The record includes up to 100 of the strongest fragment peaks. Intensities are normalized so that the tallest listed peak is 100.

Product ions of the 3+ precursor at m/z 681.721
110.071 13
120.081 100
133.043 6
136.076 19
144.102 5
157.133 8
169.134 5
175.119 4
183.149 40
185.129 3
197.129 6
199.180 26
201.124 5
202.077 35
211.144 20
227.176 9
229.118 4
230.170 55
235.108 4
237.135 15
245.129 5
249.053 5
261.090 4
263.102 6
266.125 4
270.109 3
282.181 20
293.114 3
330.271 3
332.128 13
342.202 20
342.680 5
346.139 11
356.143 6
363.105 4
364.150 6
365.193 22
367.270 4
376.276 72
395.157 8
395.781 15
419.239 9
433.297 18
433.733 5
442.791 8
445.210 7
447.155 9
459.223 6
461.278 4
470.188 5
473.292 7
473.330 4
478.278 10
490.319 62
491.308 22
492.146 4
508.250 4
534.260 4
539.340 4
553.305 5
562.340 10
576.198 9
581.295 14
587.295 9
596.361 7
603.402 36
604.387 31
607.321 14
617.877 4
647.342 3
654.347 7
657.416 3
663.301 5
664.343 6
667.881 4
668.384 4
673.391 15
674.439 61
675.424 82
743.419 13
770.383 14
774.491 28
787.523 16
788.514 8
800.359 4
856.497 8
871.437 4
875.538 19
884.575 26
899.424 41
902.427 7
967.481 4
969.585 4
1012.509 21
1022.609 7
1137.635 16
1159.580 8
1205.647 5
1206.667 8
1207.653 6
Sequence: VHQIEYEIFPIAINK[+229.1629]
ID confidence: 95%
Formula: C94[13C]4H152N21[15N]O25
Share of listed intensity explained: 53%
Backbone bonds with an ion: 13 of 14
Protein match: Phosphoribosylglycinamide formyltransferase (purN, A0A411DLZ7)
Protein positions: 169-183
Neutral mass: 2042.141 Da
Peak identities: 110.071 is imm(H); 120.081 is imm(F); 136.076 is imm(Y); 157.133 is IA-CO internal; 183.149 is PI-CO internal; 185.129 is IA internal; 211.144 is PI internal; 230.170 is intact tag; 237.135 is b2; 245.129 is FP internal; 266.125 is HQ internal; 282.181 is PIA internal; 293.114 is EY internal; 365.193 is b3; 376.276 is y1; 442.791 is y6^2; 473.292 is y2-NH3; 478.278 is b4; 490.319 is y2; 508.250 is HQIE internal; 534.260 is QIEY internal; 603.402 is y3; 607.321 is b5; 657.416 is y4-NH3; 674.439 is y4; 770.383 is b6; 787.523 is y5; 884.575 is y6; 899.424 is b7; 1012.509 is b8; 1159.580 is b9

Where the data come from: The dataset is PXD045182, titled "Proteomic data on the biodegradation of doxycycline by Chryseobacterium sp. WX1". Organism(s): Chryseobacterium sp. P567. Sample conditions: strain: WX1; material: cells; time: 24 h; medium: doxycycline degradation medium. Peptides were generated by digestion with trypsin. MS instrument: Orbitrap Exploris 480 | fragmentation: HCD.